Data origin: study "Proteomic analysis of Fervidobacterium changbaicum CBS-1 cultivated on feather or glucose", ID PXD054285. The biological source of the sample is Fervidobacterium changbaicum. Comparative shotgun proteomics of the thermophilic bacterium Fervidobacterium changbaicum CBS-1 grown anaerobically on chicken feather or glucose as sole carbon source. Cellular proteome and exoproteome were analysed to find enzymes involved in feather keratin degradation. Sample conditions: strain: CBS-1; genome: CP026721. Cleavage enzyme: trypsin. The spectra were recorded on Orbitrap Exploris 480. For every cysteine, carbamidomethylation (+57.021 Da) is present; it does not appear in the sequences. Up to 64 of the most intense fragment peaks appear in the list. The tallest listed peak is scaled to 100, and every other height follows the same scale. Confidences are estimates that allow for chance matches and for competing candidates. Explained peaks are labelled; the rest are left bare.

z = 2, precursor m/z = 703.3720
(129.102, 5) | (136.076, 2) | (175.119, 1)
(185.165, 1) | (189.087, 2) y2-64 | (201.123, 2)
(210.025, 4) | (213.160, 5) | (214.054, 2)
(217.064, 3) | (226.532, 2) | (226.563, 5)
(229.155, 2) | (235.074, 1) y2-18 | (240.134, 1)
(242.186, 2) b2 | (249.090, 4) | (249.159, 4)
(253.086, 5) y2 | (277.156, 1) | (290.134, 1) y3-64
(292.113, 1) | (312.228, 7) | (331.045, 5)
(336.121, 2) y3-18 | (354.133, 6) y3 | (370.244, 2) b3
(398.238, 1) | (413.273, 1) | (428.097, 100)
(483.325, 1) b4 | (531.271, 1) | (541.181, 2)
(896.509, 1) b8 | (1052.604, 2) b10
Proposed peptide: LKQIADNLGVTM(+15.99)S (fairly confident, 90%)
Modified residues: oxidation on M12 | Monoisotopic mass: 1404.7283 Da | Share of listed intensity explained: 13% | Cleavages seen: 6 of 12 | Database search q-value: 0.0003 | Protein match: Aldo/keto reductase (CBS1_02535, A0ABX5QQV1) | Measured neutral mass: 1404.729 Da | Cleavage: one end was not made by the enzyme